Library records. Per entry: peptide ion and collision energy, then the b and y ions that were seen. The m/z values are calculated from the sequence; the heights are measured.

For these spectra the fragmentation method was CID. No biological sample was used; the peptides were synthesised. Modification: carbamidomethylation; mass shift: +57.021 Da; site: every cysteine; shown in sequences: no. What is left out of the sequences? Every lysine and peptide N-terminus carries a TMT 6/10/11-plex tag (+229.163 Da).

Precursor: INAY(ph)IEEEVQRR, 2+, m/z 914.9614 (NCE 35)
331.220 ... 3 (y2)
343.254 ... 17 (b1)
457.297 ... 17 (b2)
459.279 ... 5 (y3)
473.241 ... 3 (y7 2+)
528.334 ... 16 (b3)
558.347 ... 17 (y4)
651.298 ... 7 (y9 2+)
686.816 ... 4 (y10 2+)
687.390 ... 26 (y5)
743.838 ... 13 (y11 2+)
771.364 ... 23 (b4)
816.432 ... 33 (y6)
827.906 ... 28 (b11 2+)
884.448 ... 100 (b5)
945.475 ... 11 (y7)
1013.491 ... 43 (b6)
1058.559 ... 11 (y8)
1142.533 ... 30 (b7)
1271.576 ... 24 (b8)
1301.589 ... 9 (y9)
1370.644 ... 10 (b9)
1372.626 ... 9 (y10)
1486.669 ... 15 (y11)
1498.703 ... 6 (b10)
1654.804 ... 23 (b11)

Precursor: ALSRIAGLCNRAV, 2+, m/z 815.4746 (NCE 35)
301.207 ... 9 (b1)
345.224 ... 2 (y3)
414.291 ... 12 (b2)
459.267 ... 5 (y4)
501.323 ... 5 (b3)
506.329 ... 2 (b8 2+)
586.345 ... 3 (b9 2+)
608.833 ... 2 (y11 2+)
619.298 ... 5 (y5)
643.366 ... 9 (b10 2+)
657.424 ... 12 (b4)
665.375 ... 5 (y12 2+)
721.417 ... 100 (b11 2+)
732.382 ... 5 (y6)
756.935 ... 38 (b12 2+)
770.509 ... 84 (b5)
789.404 ... 17 (y7)
841.546 ... 7 (b6)
860.441 ... 16 (y8)
898.567 ... 3 (b7)
973.525 ... 19 (y9)
1011.651 ... 7 (b8)
1171.682 ... 3 (b9)
1285.725 ... 5 (b10)

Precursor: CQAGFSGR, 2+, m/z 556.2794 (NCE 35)
175.119 ... 25 (y1)
390.201 ... 50 (b1)
518.259 ... 50 (b2)
523.262 ... 62 (y5)
589.297 ... 62 (b3)
594.299 ... 50 (y6)
646.318 ... 88 (b4)
722.358 ... 62 (y7)
793.386 ... 100 (b5)
880.418 ... 62 (b6)
937.440 ... 62 (b7)

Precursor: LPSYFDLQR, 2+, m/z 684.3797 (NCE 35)
303.178 ... 1 (y2)
343.254 ... 38 (b1)
416.262 ... 53 (y3)
464.730 ... 5 (y7 2+)
513.256 ... 2 (y8 2+)
527.339 ... 3 (b3)
531.289 ... 2 (y4)
678.357 ... 1 (y5)
690.402 ... 4 (b4)
837.471 ... 5 (b5)
841.420 ... 2 (y6)
928.452 ... 2 (y7)
952.498 ... 59 (b6)
1025.505 ... 100 (y8)
1065.582 ... 5 (b7)
1193.640 ... 6 (b8)

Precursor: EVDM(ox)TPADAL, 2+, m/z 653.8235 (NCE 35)
203.139 ... 6 (y2)
318.166 ... 6 (y3)
359.213 ... 3 (b1)
458.281 ... 9 (b2)
486.256 ... 62 (y5)
573.308 ... 9 (b3)
720.344 ... 18 (b4)
821.391 ... 100 (b5)
849.366 ... 6 (y8)
989.481 ... 15 (b7)
1104.508 ... 35 (b8)

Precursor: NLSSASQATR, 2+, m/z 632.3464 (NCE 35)
276.167 ... 4 (y2)
317.169 ... 2 (y6 2+)
344.213 ... 53 (b1)
347.204 ... 8 (y3)
360.685 ... 2 (y7 2+)
404.201 ... 1 (y8 2+)
457.297 ... 46 (b2)
460.743 ... 5 (y9 2+)
475.262 ... 10 (y4)
544.329 ... 30 (b3)
562.294 ... 12 (y5)
702.398 ... 44 (b5)
720.363 ... 30 (y7)
789.430 ... 29 (b6)
807.396 ... 100 (y8)
917.489 ... 39 (b7)
920.480 ... 56 (y9)
988.526 ... 33 (b8)
1089.574 ... 44 (b9)

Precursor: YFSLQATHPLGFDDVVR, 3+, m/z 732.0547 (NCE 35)
373.256 ... 10 (y3)
393.234 ... 1 (b1)
488.283 ... 13 (y4)
509.272 ... 8 (y9 2+)
540.302 ... 2 (b2)
577.801 ... 5 (y10 2+)
589.314 ... 22 (b8 2+)
603.310 ... 3 (y5)
627.334 ... 7 (b3)
628.325 ... 5 (y11 2+)
637.840 ... 4 (b9 2+)
663.844 ... 2 (y12 2+)
694.382 ... 9 (b10 2+)
740.418 ... 6 (b4)
750.378 ... 4 (y6)
784.415 ... 2 (y14 2+)
796.427 ... 3 (b12 2+)
807.400 ... 16 (y7)
827.931 ... 2 (y15 2+)
853.941 ... 16 (b13 2+)
868.477 ... 9 (b5)
901.465 ... 4 (y16 2+)
911.454 ... 24 (b14 2+)
920.484 ... 9 (y8)
939.514 ... 11 (b6)
960.988 ... 9 (b15 2+)
1010.523 ... 10 (b16 2+)
1017.536 ... 100 (y9)
1040.561 ... 29 (b7)
1154.595 ... 6 (y10)
1177.620 ... 6 (b8)
1255.643 ... 1 (y11)

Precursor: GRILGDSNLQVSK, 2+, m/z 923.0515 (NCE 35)
376.276 ... 10 (y1)
443.293 ... 3 (b2)
463.308 ... 14 (y2)
556.377 ... 1 (b3)
562.376 ... 8 (y3)
588.825 ... 1 (y9 2+)
642.367 ... 8 (b10 2+)
669.461 ... 4 (b4)
690.435 ... 5 (y4)
691.901 ... 4 (b11 2+)
701.909 ... 1 (y11 2+)
726.482 ... 3 (b5)
735.417 ... 3 (b12 2+)
779.959 ... 1 (y12 2+)
803.519 ... 4 (y5)
841.509 ... 100 (b6)
1004.594 ... 93 (y7)
1042.584 ... 3 (b8)
1119.621 ... 4 (y8)
1155.668 ... 4 (b9)
1176.642 ... 5 (y9)
1283.727 ... 7 (b10)
1289.726 ... 5 (y10)
1382.795 ... 12 (b11)
1402.810 ... 5 (y11)
1469.827 ... 7 (b12)